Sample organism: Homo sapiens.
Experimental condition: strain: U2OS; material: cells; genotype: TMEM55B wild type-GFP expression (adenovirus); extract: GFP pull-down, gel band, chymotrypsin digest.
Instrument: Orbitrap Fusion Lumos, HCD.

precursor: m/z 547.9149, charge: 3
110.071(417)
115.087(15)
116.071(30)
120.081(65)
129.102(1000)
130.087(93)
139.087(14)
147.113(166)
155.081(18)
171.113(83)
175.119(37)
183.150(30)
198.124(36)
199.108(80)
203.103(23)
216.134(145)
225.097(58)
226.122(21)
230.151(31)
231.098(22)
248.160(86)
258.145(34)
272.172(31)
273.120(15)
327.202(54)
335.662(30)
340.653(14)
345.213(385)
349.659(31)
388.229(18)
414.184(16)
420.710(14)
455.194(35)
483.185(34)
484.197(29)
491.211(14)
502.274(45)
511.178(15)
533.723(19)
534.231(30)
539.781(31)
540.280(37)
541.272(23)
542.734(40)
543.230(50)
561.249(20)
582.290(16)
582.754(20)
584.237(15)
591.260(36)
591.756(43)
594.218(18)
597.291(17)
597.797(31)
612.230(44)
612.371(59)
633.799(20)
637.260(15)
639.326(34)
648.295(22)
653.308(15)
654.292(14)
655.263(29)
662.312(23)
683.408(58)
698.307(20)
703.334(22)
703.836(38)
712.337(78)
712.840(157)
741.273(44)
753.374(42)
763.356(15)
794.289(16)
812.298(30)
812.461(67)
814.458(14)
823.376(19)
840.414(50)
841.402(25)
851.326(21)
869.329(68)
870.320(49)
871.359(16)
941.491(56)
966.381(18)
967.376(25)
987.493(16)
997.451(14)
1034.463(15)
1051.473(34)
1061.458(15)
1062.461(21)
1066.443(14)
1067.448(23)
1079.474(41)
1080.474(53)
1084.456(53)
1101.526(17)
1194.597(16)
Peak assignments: y1 = 175.119 | y3 = 388.229 | y4 = 502.274 | y5 = 639.326 | y6 = 753.374 | y7 = 840.414 | y7++ = 420.710 | y8 = 987.493 | y9 = 1101.526 | b2 = 225.097 | b6 = 655.263 | y7-NH3 = 823.376 | b6-H2O = 637.260 | b8-H2O = 871.359 | Imm-H = 110.071 | Imm-F = 120.081
Sequence: HSANMNFSNHNNVR
Confidence in the match: high, 99%
Error: +0.2 ppm | Matched intensity: 17% | Bonds covered: 9 of 13 | Observed mass: 1640.723 Da | Residues whose order the peaks leave open: H1-S2, A3-M5, N12-V13
Further peaks fit a co-eluting peptide: SKTEDHEEAGPLPTK/3 at m/z 546.94, with y1 = 147.113 | b2 = 216.134 | y2 = 248.160 | y3 = 345.213 | b5 = 561.249 | y6 = 612.371 | y7 = 683.408 | b6 = 698.307 | y9 = 941.491 | b10 = 1084.456